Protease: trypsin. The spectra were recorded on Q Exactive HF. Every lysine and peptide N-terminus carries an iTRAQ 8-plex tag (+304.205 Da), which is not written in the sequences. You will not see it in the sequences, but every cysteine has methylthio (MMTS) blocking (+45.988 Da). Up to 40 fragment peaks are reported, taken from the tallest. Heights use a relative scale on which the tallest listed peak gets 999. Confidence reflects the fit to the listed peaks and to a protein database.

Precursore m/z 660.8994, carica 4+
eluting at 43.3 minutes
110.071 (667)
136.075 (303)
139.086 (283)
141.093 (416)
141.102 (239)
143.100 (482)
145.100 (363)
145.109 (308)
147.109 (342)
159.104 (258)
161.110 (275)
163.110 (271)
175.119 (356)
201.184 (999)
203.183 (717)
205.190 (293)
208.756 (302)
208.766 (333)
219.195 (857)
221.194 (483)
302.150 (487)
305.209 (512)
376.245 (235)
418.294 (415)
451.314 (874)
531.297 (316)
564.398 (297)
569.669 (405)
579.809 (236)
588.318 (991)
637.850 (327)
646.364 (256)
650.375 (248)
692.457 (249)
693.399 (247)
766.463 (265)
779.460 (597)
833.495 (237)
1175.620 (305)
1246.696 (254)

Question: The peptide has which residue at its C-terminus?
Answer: Lysine, K.

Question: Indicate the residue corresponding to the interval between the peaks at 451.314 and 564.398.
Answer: Observed 113.084, residue mass 113.084, matched to leucine or isoleucine (L/I).

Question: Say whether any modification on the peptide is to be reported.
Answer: Nope.

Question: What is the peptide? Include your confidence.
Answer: {"RLEQETNVKIEQLK": "near certain, 98%"}

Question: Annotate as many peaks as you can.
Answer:
mz,ion
451.314,y1+
564.398,y2+
692.457,y3+
531.297,b6++
1175.620,b7+
588.318,b7++
637.850,b8++
569.669,b9+++
650.375,b11+++
579.809,b7-NH3++
305.209,tag ion